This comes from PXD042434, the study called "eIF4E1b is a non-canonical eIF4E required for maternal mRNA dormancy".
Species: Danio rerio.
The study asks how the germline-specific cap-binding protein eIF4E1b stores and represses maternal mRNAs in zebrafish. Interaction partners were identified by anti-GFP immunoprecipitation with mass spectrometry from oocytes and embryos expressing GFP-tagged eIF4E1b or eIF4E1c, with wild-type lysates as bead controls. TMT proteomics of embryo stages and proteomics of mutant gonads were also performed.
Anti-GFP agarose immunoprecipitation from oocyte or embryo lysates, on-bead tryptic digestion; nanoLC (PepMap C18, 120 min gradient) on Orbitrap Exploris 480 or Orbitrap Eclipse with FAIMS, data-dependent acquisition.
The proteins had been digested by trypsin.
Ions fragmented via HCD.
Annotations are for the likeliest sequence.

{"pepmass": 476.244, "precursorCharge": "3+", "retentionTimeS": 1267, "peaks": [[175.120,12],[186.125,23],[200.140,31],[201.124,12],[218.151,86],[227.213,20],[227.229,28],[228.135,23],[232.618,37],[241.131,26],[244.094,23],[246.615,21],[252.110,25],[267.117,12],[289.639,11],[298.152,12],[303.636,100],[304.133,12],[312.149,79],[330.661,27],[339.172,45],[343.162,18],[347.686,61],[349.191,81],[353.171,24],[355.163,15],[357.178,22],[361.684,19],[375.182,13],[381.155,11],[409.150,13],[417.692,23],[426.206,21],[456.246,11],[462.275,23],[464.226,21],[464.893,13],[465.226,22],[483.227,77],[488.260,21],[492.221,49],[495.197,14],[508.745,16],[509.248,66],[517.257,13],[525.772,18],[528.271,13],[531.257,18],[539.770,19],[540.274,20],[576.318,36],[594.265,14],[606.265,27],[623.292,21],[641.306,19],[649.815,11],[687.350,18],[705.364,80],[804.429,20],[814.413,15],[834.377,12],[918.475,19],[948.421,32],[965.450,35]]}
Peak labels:
218.151	y2
349.191	y3
462.275	y4
576.318	y5
705.364	y6
804.429	y7
918.475	y8
528.271	y9^2
649.815	y11^2
509.248	b4
623.292	b5
312.149	b5^2
361.684	b6^2
426.206	b7^2
965.450	b8
483.227	b8^2
539.770	b9^2
200.140	y2-H2O
201.124	y2-NH3
687.350	y6-H2O
641.306	y11-NH3^2
355.163	b3-NH3
492.221	b4-NH3
246.615	b4-NH3^2
606.265	b5-NH3
303.636	b5-NH3^2
353.171	b6-NH3^2
834.377	b7-NH3
417.692	b7-NH3^2
948.421	b8-NH3
531.257	b9-NH3^2
228.135	int. NI
244.094	int. EN
252.110	int. NH
343.162	int. NVE
357.178	int. ENI
381.155	int. ENH
456.246	int. VENI
465.226	int. NHNV
495.197	int. ENHN
540.274	b9^2 isotope
Possible peptides:
- KENHNVENIMAK [secure, 99%]
PTMs: none
Calculated mass: 1425.7034 Da
Explained intensity: 73%
Bonds covered: 9 of 11
Source protein: Spectrin alpha chain, non-erythrocytic 1 (sptan1, A0A8M9PQF2)
Protein positions: 1947-1958
Protein's organism: Danio rerio
Measured neutral mass: 1425.710 Da
Order not shown by the fragments: E2-N3, A11-K12